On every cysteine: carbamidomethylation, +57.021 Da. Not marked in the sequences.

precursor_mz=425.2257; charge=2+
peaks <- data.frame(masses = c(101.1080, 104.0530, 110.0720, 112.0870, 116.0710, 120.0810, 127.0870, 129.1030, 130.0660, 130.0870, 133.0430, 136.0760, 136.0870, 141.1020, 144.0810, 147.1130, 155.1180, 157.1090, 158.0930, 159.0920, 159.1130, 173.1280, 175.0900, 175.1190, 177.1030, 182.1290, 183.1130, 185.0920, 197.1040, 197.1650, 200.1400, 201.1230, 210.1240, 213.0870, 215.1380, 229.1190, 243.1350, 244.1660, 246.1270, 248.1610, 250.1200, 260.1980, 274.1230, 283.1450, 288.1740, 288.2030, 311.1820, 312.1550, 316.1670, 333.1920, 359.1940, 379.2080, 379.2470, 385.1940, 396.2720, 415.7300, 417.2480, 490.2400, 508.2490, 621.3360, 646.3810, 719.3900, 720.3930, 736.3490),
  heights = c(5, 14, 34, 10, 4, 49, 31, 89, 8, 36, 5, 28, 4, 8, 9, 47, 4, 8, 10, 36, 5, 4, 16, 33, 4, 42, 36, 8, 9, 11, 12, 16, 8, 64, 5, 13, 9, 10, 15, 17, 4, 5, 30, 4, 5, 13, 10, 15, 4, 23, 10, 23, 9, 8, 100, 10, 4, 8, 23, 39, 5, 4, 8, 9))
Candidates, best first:
#1 LDLMETK (0.90)
Modified residues: none; Elemental formula: C36H64N8O13S; Monoisotopic mass: 848.4314 Da; Precursor error: +6.5 ppm; Explained intensity: 28%; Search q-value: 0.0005; Source protein: Thioesterase domain-containing protein (NCU00584, Q7SI66); Protein positions: 125-131; Residues whose order the peaks leave open: M4-E5
Annotation: y1 +K at 147.1130, y2 +T at 248.1610, y4 +ME at 508.2490, y5 +L at 621.3360, y6 +D at 736.3490, b2 +LD at 229.1190, y1-H2O at 129.1030, y1-NH3 at 130.0870, y3-H2O at 359.1940, y4-H2O at 490.2400, a2 at 201.1230, imm. K at 101.1080, imm. M at 104.0530

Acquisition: Sample source (organism): Neurospora crassa. Conditions of this sample: strain: FGSC 2489; genotype: wild type; medium: Vogel's salts, pre-grown on 2% sucrose; treatment: D-galacturonic acid + L-rhamnose; dose: 1 mM each; time: 2 minute. Proteins were subjected to digestion with trypsin. The measurements were made on Q Exactive.